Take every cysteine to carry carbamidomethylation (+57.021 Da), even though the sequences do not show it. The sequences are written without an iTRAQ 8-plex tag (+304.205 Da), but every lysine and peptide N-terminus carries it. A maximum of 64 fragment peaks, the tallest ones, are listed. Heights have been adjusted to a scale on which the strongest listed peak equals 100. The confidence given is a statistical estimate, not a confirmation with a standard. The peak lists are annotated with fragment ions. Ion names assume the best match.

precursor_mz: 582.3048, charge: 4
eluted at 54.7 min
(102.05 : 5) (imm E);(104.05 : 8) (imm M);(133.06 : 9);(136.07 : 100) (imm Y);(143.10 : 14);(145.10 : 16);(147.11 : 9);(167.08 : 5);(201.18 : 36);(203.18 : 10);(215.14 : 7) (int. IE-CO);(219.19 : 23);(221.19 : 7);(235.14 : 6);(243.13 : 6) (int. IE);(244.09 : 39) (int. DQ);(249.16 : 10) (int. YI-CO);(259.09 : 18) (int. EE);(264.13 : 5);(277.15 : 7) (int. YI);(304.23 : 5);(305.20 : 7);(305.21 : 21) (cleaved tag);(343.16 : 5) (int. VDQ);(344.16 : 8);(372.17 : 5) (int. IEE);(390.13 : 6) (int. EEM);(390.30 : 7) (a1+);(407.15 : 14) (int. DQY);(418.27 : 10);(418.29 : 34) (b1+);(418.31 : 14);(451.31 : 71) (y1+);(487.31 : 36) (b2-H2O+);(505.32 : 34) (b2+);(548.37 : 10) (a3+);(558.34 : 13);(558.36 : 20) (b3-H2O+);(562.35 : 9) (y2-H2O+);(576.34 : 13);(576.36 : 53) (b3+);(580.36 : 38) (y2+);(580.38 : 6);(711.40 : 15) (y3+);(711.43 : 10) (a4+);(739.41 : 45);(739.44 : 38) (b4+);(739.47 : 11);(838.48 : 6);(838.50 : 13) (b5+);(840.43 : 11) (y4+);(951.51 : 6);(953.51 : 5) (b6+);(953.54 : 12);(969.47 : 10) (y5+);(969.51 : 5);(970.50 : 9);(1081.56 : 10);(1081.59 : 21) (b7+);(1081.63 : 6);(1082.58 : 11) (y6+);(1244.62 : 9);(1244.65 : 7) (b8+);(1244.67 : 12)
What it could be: {"ISAYVDQYIEEMEK": "99%"}
Molecular formula: C90[13C]14H164N22[15N]2O33S
Error: -5.3 ppm
Intensity explained: 67%
Backbone bonds with an ion: 13 of 13
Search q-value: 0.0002
Precursor neutral mass: 2325.190 Da
Order not fixed by the main ion series: none

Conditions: Derived from Arachis hypogaea. Conditions of this sample: run type: fraction series; material: shell; extract: high-pH reversed-phase peptide fraction; itraq channels: mixed treatment conditions. Digestion enzyme: trypsin. Mass spectrometer used: TripleTOF 5600.